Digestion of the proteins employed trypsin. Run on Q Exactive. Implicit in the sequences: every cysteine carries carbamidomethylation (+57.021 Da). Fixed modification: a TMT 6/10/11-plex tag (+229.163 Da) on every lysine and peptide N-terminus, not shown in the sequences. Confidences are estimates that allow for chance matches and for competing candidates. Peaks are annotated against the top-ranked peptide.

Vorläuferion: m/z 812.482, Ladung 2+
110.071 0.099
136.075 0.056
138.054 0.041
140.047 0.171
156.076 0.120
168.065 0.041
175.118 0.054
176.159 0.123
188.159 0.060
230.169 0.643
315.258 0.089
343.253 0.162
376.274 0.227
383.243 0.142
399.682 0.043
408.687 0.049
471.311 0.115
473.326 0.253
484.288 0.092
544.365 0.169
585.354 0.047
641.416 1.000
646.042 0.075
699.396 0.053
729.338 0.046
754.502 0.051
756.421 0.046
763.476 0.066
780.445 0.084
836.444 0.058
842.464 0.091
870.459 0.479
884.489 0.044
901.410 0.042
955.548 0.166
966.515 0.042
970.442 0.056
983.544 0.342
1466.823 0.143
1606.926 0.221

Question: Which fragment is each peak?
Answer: 376.274 (y1 +K), 544.365 (y3 +PA), 641.416 (y4 +P), 754.502 (y5 +I), 343.253 (b1 +L), 471.311 (b2 +Q), 585.354 (b3 +N), 699.396 (b4 +N), 756.421 (b5 +G), 870.459 (b6 +N), 983.544 (b7 +I), 966.515 (b7-NH3), 315.258 (a1), 842.464 (a6), 955.548 (a7), 230.169 (cleaved tag)

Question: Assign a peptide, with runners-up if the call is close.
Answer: LQNNGNIPPAK, very strong

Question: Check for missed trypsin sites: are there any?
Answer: The peptide contains none.

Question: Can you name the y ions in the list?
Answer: y1, y3, y4 and y5.

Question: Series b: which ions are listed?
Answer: b1, b2, b3, b4, b5, b6 and b7.

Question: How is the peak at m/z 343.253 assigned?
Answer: Peak at m/z 343.253, assigned b1: the first residue (L), charge 1+.